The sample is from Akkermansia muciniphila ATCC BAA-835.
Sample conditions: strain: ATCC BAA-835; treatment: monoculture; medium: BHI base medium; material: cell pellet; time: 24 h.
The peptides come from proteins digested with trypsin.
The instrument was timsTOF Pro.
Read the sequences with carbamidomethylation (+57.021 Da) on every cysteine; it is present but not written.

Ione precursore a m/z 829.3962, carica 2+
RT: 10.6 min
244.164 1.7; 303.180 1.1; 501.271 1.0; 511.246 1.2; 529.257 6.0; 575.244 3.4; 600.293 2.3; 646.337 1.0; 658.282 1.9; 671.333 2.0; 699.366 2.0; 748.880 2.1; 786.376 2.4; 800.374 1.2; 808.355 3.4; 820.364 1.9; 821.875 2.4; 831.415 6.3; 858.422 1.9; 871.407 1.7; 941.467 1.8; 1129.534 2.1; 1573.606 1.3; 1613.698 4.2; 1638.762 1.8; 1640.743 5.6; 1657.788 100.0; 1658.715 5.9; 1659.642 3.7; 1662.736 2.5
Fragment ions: {"244.164": "y_2 +PK", "858.422": "y_8", "1129.534": "y_11 +AAE", "529.257": "b_5", "600.293": "b_6 +A", "671.333": "b_7 +A", "800.374": "b_8 +E", "871.407": "b_9 +A", "658.282": "b_13++", "511.246": "b_5-H2O", "1657.788": "parent"}
Proposed peptides:
- DADKVAAEAGEEEVPK (90%)
Modifications: none
Theoretical neutral mass: 1656.7843 Da
Error: -3.9 ppm
Explained intensity: 69%
Cleavages seen: 7 of 15
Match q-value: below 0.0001
Observed mass: 1656.778 Da
Order not fixed by the main ion series: D1-V5, G10-E13, P15-K16